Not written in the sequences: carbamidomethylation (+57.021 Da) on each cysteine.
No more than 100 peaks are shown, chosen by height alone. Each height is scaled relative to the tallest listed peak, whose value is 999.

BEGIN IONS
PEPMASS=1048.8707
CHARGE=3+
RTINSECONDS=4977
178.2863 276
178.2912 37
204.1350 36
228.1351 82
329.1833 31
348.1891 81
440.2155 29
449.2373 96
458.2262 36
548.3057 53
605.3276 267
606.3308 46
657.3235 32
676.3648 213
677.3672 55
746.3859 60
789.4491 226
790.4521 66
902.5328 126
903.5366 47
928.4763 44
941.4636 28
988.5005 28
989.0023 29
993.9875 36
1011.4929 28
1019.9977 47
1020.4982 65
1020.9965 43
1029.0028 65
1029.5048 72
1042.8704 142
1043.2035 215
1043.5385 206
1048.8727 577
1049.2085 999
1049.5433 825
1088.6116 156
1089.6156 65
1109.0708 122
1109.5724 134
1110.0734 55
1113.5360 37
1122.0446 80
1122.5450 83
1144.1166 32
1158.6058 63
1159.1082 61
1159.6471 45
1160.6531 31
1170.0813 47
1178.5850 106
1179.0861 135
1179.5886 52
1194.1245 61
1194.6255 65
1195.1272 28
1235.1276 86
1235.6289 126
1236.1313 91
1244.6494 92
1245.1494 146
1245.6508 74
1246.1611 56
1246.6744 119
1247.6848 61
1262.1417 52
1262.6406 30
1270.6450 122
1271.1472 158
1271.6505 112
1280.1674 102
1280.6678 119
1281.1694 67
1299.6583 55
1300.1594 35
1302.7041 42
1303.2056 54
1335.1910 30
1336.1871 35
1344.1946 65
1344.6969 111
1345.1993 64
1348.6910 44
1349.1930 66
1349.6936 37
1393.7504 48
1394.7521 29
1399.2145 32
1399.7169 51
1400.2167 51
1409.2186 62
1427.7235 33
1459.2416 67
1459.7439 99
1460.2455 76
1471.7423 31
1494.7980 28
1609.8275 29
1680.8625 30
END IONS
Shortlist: {"LNTEQATAVGAIHSAADTFSAWLLAGVTGSGK": 0.99}
Calculated mass: 3143.5887 Da
Share of listed intensity explained: 92%
Source protein: Replication restart protein PriA (priA, P17888)
Residues: 199-230
Species: Escherichia coli
Neutral mass: 3143.590 Da
Ions assigned: 204.1350 (y2) | 348.1891 (y4) | 449.2373 (y5) | 548.3057 (y6) | 605.3276 (y7) | 676.3648 (y8) | 789.4491 (y9) | 902.5328 (y10) | 1088.6116 (y11) | 1159.6471 (y12) | 1246.6744 (y13) | 1393.7504 (y14) | 1494.7980 (y15) | 1609.8275 (y16) | 1680.8625 (y17) | 988.5005 (y20^2) | 1109.0708 (y23^2) | 1158.6058 (y24^2) | 1194.1245 (y25^2) | 1244.6494 (y26^2) | 1280.1674 (y27^2) | 1344.1946 (y28^2) | 1459.2416 (y30^2) | 228.1351 (b2) | 329.1833 (b3) | 458.2262 (b4) | 657.3235 (b6) | 928.4763 (b9) | 1029.0028 (b21^2) | 1122.0446 (b22^2) | 1178.5850 (b23^2) | 1235.1276 (b24^2) | 1270.6450 (b25^2) | 1348.6910 (b27^2) | 1399.2145 (b28^2) | 1427.7235 (b29^2) | 1335.1910 (y28-H2O^2) | 440.2155 (b4-H2O) | 941.4636 (b19-NH3^2) | 1019.9977 (b21-H2O^2) | 1020.4982 (b21-NH3^2) | 1113.5360 (b22-NH3^2) | 1170.0813 (b23-NH3^2) | 1262.1417 (b25-NH3^2) | 1042.8704 (prec-H2O^3) | 1048.8727 (prec^3) | 606.3308 (y7 13C) | 677.3672 (y8 13C) | 790.4521 (y9 13C) | 903.5366 (y10 13C) | 989.0023 (y20^2 13C) | 1020.9965 (b21-NH3^2 13C) | 1029.5048 (b21^2 13C) | 1043.2035 (prec-H2O^3 13C) | 1043.5385 (prec-H2O^3 13C2) | 1049.2085 (prec^3 13C) | 1049.5433 (prec^3 13C2) | 1089.6156 (y11 13C) | 1109.5724 (y23^2 13C) | 1110.0734 (y23^2 13C2) | 1122.5450 (b22^2 13C) | 1159.1082 (y24^2 13C) | 1160.6531 (y12 13C) | 1179.0861 (b23^2 13C) | 1179.5886 (b23^2 13C2) | 1194.6255 (y25^2 13C) | 1195.1272 (y25^2 13C2) | 1235.6289 (b24^2 13C) | 1236.1313 (b24^2 13C2) | 1245.1494 (y26^2 13C) | 1245.6508 (y26^2 13C2) | 1246.1611 (y26^2 13C3) | 1247.6848 (y13 13C) | 1262.6406 (b25-NH3^2 13C) | 1271.1472 (b25^2 13C) | 1271.6505 (b25^2 13C2) | 1280.6678 (y27^2 13C) | 1281.1694 (y27^2 13C2) | 1344.6969 (y28^2 13C) | 1345.1993 (y28^2 13C2) | 1349.1930 (b27^2 13C) | 1349.6936 (b27^2 13C2) | 1394.7521 (y14 13C) | 1399.7169 (b28^2 13C) | 1400.2167 (b28^2 13C2) | 1459.7439 (y30^2 13C) | 1460.2455 (y30^2 13C2)

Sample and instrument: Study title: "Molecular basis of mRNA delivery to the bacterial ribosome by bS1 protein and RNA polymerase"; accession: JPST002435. Biological source: Escherichia coli. Sample details: fraction: peptide SEC fraction 6. Peptides were generated by digestion with trypsin. Measured on Orbitrap Fusion Lumos (HCD).